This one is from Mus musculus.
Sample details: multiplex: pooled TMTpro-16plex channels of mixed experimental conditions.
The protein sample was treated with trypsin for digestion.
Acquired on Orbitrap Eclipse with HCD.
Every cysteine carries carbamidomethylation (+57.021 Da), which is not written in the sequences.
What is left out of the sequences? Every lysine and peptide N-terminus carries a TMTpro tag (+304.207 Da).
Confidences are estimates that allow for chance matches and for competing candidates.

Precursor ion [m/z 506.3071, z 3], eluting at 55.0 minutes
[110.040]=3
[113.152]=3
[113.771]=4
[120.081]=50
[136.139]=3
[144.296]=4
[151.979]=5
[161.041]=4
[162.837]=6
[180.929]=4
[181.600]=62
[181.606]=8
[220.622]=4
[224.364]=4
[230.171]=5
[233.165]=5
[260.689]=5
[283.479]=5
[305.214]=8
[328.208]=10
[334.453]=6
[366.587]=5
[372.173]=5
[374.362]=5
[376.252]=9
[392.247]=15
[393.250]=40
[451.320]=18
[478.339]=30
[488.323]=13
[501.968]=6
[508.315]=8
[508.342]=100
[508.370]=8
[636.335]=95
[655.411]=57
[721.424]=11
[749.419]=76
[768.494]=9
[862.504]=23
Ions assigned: 120.08 = immonium F; 305.21 = intact tag; 328.21 = y3^2; 376.25 = b1; 451.32 = y1; 508.34 = y2; 636.34 = b3; 655.41 = y3; 721.42 = a4; 749.42 = b4; 768.49 = y4; 862.50 = b5
Best candidate: AEMLLFGK, probability 0.99
Bond coverage: 6 of 7 | Neutral mass: 1515.899 Da | Cleavage: one end was not made by the enzyme